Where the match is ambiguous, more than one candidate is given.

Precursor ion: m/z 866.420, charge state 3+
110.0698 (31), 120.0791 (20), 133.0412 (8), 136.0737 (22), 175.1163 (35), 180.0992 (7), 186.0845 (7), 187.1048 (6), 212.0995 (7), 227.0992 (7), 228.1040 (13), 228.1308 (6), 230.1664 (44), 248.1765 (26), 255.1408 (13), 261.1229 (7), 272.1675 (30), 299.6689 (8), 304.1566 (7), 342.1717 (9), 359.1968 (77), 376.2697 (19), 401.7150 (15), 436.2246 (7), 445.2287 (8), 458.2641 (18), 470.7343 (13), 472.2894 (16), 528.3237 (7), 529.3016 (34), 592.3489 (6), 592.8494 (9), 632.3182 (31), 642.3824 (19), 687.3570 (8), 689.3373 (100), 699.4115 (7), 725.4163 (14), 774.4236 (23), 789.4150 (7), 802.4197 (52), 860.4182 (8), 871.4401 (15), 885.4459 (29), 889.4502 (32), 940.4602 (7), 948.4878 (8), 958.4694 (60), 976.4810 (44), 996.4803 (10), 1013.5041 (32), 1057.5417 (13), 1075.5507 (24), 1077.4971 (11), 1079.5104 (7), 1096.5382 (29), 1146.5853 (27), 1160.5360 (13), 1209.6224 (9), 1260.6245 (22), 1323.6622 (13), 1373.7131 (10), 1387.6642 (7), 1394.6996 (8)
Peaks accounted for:
175.1163 y1
272.1675 y2
359.1968 y3
458.2641 y4
529.3016 y5
642.3824 y6
789.4150 y7
1077.4971 y9
472.2894 b2
632.3182 b3
689.3373 b4
802.4197 b5
889.4502 b6
976.4810 b7
1075.5507 b8
1146.5853 b9
1260.6245 b10
1373.7131 b11
255.1408 y2-NH3
342.1717 y3-NH3
725.4163 y7-CH4SO
885.4459 y8-CH4SO
1013.5041 y9-CH4SO
1160.5360 y10-CH4SO
1387.6642 y12-CH4SO
871.4401 b6-H2O
958.4694 b7-H2O
1057.5417 b8-H2O
774.4236 a5
948.4878 a7
860.4182 parent-H2O 3+
186.0845 int(AN)
187.1048 int(SV)
228.1308 int(NL)
261.1229 int(LM(ox))
133.0412 imm C(cam)
230.1664 whole tag
Peptide matches: {"(tmt)-ELC(cam)GLSSVANLM(ox)QC(cam)M(ox)LAVSPR": "99%"}
Modified residues: a TMT 6/10/11-plex tag on the N-terminus, carbamidomethylation on C3, oxidation on M12, carbamidomethylation on C14 and oxidation on M15; Monoisotopic mass: 2596.2684 Da; Intensity explained: 73%; Bonds covered: 18 of 20

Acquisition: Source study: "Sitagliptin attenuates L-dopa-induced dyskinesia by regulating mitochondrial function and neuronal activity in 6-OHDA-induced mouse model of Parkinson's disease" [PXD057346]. Species sampled: Mus musculus. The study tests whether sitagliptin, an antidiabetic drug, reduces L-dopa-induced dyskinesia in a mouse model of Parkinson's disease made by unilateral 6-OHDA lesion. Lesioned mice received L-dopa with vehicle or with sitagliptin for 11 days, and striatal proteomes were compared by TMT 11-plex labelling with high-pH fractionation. The sample: run type: fraction series; material: striatum; mixed conditions: vehicle + L-dopa and sitagliptin + L-dopa; fraction: fraction 09. Cleaved with trypsin. Peptides were fragmented with HCD and the spectra were recorded on Orbitrap Exploris 240.